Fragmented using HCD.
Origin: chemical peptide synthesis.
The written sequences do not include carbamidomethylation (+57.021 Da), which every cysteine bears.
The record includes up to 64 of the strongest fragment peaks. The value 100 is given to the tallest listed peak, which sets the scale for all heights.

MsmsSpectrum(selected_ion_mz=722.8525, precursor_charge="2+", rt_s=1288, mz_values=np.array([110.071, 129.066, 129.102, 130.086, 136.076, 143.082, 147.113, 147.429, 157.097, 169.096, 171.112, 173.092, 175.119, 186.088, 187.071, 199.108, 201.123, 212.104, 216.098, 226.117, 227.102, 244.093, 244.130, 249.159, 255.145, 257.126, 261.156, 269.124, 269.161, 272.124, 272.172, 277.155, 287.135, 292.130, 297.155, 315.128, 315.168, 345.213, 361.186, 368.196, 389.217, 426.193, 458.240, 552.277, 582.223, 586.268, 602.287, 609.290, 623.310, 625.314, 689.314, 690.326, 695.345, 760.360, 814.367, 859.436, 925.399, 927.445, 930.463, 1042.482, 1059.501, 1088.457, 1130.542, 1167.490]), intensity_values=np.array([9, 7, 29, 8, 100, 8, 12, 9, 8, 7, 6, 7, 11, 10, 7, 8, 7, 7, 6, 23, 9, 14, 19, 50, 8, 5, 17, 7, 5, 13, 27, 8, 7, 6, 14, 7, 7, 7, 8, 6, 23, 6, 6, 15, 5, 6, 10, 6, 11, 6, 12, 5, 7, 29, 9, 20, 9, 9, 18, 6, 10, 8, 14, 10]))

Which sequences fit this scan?
AATAAEAVASGSGEPR
Confidence: very strong, 99%

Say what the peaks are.
y8 = 760.36, y2 = 272.17, b3-H2O = 226.12, y9 = 859.44, b3 = 244.13, y10 = 930.46, y12 = 1130.54, b4-H2O = 297.16, internal AAE = 272.12, y7 = 689.31, y1 = 175.12, y11 = 1059.50, y6 = 602.29, y2-NH3 = 255.15, b2 = 143.08, b4 = 315.17, y11-NH3 = 1042.48, internal ASG = 216.10, b5-H2O = 368.20, y4 = 458.24

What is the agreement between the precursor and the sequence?
A theoretical m/z of 722.8550 puts the error at -3.4 ppm.